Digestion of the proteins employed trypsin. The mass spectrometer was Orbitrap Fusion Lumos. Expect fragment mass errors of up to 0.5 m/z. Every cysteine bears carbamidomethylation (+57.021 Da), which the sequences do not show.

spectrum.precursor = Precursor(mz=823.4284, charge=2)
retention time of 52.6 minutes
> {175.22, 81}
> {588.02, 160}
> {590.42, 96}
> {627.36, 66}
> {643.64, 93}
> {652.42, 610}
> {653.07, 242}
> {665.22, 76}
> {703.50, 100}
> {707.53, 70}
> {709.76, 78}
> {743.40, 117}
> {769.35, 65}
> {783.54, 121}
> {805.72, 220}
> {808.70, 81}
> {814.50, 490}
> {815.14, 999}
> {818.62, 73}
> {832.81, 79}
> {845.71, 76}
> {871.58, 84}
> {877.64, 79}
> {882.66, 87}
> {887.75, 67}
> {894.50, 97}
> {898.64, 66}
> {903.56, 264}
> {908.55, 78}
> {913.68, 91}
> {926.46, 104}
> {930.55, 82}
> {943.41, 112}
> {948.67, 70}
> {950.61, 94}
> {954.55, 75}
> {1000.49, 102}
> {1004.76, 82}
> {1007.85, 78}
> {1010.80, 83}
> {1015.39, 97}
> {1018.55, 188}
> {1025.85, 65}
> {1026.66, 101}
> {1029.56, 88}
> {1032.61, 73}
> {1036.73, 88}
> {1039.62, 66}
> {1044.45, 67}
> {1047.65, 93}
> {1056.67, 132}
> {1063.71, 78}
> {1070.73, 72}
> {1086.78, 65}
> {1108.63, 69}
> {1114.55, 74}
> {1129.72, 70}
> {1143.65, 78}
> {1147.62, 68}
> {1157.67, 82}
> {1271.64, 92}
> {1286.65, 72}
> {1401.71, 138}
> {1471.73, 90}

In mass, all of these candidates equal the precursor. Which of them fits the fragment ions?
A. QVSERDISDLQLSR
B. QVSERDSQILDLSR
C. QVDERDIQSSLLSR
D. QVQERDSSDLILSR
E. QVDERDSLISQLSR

QVDERDSLISQLSR, option E.

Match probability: 0.99
Fragment annotation:
175.22	y1
590.42	y5
703.50	y6
903.56	y8
1018.55	y9
588.02	y10(2+)
652.42	y11(2+)
743.40	b6
943.41	b8
1056.67	b9
1143.65	b10
1271.64	b11
1471.73	b13
1000.49	y9-18
1157.67	y10-17
1286.65	y11-17
1401.71	y12-17
926.46	b8-17
1039.62	b9-17
814.50	precursor-18(2+)